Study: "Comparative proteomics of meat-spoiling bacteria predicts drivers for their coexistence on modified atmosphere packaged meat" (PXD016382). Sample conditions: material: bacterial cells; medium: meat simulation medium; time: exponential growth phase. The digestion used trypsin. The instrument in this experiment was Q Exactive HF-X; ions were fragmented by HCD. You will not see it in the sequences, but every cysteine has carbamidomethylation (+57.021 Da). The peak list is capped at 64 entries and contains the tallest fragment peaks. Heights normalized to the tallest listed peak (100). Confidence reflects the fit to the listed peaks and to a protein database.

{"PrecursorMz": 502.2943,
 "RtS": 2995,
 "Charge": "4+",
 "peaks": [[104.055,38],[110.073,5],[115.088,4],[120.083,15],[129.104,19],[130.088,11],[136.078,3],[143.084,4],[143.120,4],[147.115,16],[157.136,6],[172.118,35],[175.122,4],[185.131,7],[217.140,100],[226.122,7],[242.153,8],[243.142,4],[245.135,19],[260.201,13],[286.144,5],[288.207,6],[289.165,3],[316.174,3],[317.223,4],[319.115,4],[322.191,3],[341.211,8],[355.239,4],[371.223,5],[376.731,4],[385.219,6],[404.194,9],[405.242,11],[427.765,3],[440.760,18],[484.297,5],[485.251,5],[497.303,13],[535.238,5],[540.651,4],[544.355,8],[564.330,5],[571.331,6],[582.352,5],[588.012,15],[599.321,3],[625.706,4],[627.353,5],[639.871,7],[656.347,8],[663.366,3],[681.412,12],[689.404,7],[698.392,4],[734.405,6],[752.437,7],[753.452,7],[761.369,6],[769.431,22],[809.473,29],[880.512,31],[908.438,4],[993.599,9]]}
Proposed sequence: MLAANKVDGIIAGAHNLGIK (99%)
Mods: none
Elemental formula: C88H152N26O25S
Error: +16.8 ppm
Cleavages seen: 17 of 19
Peak labels: 104.06 -> immonium M; 110.07 -> immonium H; 115.09 -> internal AA-CO; 129.10 -> y1-H2O; 130.09 -> y1-NH3; 143.08 -> internal AA; 147.12 -> y1; 157.14 -> internal LA-CO; 185.13 -> internal LA; 217.14 -> a2; 242.15 -> internal IAG; 245.14 -> b2; 260.20 -> y2; 286.14 -> internal DGI; 316.17 -> b3; 317.22 -> y3; 341.21 -> y6^2+; 355.24 -> internal GIIA; 376.73 -> y7^2+; 405.24 -> y8^2+; 440.76 -> y9^2+; 497.30 -> y10^2+; 540.65 -> y16^3+; 544.36 -> y5; 564.33 -> y17^3+; 582.35 -> y12^2+; 588.01 -> y18^3+; 625.71 -> y19^3+; 639.87 -> y13^2+; 681.41 -> y6; 689.40 -> y14^2+; 753.45 -> y15^2+; 809.47 -> y8; 880.51 -> y9; 993.60 -> y10